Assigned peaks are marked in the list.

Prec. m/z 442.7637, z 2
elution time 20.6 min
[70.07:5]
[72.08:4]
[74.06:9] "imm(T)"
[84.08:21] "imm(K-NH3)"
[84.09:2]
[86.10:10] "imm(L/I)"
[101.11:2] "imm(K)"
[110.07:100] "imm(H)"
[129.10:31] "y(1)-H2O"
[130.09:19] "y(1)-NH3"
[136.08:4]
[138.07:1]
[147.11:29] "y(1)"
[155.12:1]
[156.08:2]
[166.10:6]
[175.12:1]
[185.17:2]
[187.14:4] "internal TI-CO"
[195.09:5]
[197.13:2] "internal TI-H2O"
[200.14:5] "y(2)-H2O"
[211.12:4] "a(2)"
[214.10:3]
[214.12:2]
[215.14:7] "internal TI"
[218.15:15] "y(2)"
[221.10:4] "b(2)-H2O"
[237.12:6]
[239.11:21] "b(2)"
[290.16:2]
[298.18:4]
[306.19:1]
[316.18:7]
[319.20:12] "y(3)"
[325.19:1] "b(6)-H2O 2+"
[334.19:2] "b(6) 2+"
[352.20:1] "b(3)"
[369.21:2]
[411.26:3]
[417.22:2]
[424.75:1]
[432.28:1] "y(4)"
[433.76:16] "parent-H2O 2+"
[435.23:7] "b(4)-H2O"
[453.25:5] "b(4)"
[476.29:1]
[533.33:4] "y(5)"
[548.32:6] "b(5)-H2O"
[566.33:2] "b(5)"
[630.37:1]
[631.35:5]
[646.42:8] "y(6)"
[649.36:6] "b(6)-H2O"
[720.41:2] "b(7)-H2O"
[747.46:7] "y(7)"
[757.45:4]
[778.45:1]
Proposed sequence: HTITLTAK, 99%
Elemental formula: C39H69N11O12; Precursor error: +0.1 ppm; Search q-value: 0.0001; Protein match: beta-N-acetylhexosaminidase (DPMN_001001, A0A9D4MGY9); Protein positions: 308-315; Measured neutral mass: 883.513 Da

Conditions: The sample was prepared from Dreissena polymorpha. Digestion was done with trypsin. Recorded on Q Exactive HF.